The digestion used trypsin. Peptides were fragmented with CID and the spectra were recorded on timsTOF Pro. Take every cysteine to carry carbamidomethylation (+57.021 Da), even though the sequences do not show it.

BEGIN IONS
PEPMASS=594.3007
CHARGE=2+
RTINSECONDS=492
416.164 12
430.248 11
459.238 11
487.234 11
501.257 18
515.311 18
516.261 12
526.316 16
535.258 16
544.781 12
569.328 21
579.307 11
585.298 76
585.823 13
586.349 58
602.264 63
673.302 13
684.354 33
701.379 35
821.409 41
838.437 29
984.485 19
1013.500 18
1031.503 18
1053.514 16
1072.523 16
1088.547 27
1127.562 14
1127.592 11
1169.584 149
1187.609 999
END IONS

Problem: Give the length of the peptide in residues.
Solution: Number of residues: 10.

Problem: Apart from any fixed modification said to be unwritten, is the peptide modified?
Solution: No reportable modification.

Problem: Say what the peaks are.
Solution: 515.311 y4, 586.349 y5 +A, 701.379 y6 +D, 838.437 y7 +H, 501.257 y8^2 +Y, 487.234 b4, 602.264 b5 +D, 673.302 b6 +A, 1013.500 b9 +PSR, 684.354 y6-NH3, 821.409 y7-NH3, 984.485 y8-NH3, 459.238 a4, 585.298 precursor-H2O^2, 1187.609 precursor, 416.164 internal YHD

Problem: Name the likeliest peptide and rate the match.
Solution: VSYHDAPSRR
Assignment confidence: firm, 99%

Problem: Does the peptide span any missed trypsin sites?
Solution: Missed after R9; count 1.

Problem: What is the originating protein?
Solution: F10A5.22 (Q9LQZ9), residues 42 to 51; number of other genes with the same peptide: 3.